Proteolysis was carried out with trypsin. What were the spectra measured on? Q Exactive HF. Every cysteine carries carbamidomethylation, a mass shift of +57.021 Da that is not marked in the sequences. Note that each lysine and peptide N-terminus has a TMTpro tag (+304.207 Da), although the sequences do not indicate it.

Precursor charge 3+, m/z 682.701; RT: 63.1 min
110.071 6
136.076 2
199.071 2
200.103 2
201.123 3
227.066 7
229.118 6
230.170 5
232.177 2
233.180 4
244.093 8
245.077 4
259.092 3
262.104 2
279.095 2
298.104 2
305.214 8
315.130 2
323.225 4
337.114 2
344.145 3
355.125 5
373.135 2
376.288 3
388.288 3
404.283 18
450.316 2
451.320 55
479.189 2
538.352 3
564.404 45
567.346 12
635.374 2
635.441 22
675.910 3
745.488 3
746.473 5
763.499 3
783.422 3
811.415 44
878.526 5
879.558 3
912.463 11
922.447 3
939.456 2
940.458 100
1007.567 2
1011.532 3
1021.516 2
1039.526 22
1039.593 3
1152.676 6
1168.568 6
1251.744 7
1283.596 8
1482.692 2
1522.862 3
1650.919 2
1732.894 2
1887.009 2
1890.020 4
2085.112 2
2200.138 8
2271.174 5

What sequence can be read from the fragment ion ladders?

The precursor at m/z 682.701 with charge 3+ has a neutral mass of 2045.081 Da.

y fragments, read from the C-terminus, starting with one water and one proton (19.018):
y1 451.320: +432.302 = K(+304.21)
y2 564.404: +113.084 = L/I
y3 635.441: +71.037 = A
y4 763.499: +128.058 = Q
y5 878.526: +115.027 = D
y6 1007.567: +129.041 = E
From the end of the y ladder to the whole peptide (MH+): 1038.52 = a gap that this step does not resolve

b series | from N-terminus | start H+ (1.007):
b1 404.283: +403.276 = V with the terminal +304.21
b2 567.346: +163.063 = Y
b4 811.415: +244.069 = a gap, perhaps D + E, or M(+15.99) + P
b5 940.458: +129.043 = E
b6 1039.526: +99.068 = V
b7 1168.568: +129.042 = E
b8 1283.596: +115.028 = D
b10 1482.692: +199.096 = a gap, perhaps A + Q
Between the last b ion and the whole peptide (MH+ - H2O): 545.39 = a gap, perhaps K(+304.21) + L/I

So far the sequence reads VY<244.069>EVEDQALK, with masses in place of the unread parts. Each L may be isoleucine.

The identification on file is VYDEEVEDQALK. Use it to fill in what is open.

244.069 = DE (calculated 244.070)
Total: 2045.081 Da calculated, 2045.081 Da from the precursor.

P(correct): 0.99
Assigned peaks:
940.458 → b5
451.320 → y1
564.404 → y2
811.415 → b4
635.441 → y3
1039.526 → b6
404.283 → b1
567.346 → b2
912.463 → a5
244.093 → int DQ
305.214 → whole tag
1283.596 → b8
227.066 → int DE-H2O
229.118 → int EV
1168.568 → b7
746.473 → y4-NH3
355.125 → int EDQ-H2O
878.526 → y5
245.077 → int DE
922.447 → b5-H2O
376.288 → a1
763.499 → y4
783.422 → a4
344.145 → int VED
745.488 → y4-H2O
1011.532 → a6
259.092 → int EE
201.123 → int EV-CO
315.130 → int DQA
136.076 → imm(Y)
373.135 → int EDQ
1482.692 → b10
1007.567 → y6
279.095 → int YD
1021.516 → b6-H2O
200.103 → int QA